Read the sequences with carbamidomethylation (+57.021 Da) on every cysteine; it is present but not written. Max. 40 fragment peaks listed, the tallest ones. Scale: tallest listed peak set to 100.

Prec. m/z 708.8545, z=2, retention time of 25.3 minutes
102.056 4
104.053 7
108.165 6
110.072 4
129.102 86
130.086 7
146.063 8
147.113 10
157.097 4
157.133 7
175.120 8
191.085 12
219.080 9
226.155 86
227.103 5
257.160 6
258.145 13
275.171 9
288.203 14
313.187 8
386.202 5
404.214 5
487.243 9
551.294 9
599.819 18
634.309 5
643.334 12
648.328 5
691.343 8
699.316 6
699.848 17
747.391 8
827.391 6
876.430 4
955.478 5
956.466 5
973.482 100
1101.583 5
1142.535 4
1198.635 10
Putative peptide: MSPKPELTEEQK
How sure: 0.99
Alternatives: none
PTMs: none
Formula: C60H101N15O22S
Monoisotopic mass: 1415.6966 Da
Precursor mass error: -1.5 ppm
Matched intensity: 87%
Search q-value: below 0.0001
From protein: Centrin-2 (CETN2, P41208)
Protein positions: 19-30
Observed mass: 1415.694 Da
Order not shown by the fragments: T8-E9
Ions assigned: 102.056 = Imm-E | 104.053 = Imm-M | 129.102 = y1-18 | 130.086 = y1-17 | 147.113 = y1 | 191.085 = a2 | 219.080 = b2 | 226.155 = internal PK | 227.103 = internal PE | 257.160 = y2-18 | 258.145 = y2-17 | 275.171 = y2 | 313.187 = internal SPK | 386.202 = y3-18 | 404.214 = y3 | 487.243 = y8(2+) | 551.294 = y9(2+) | 599.819 = y10(2+) | 634.309 = y5 | 643.334 = y11(2+) | 699.316 = internal PELTEE | 699.848 = prec-18(2+) | 747.391 = y6 | 876.430 = y7 | 955.478 = y8-18 | 956.466 = y8-17 | 973.482 = y8 | 1101.583 = y9 | 1142.535 = b10 | 1198.635 = y10

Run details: Sample: Homo sapiens. Experimental condition: material: tumor tissue; clinical group: adamantinomatous craniopharyngioma. The sample was digested using trypsin. Peptides were fragmented with HCD and the spectra were recorded on Q Exactive Plus.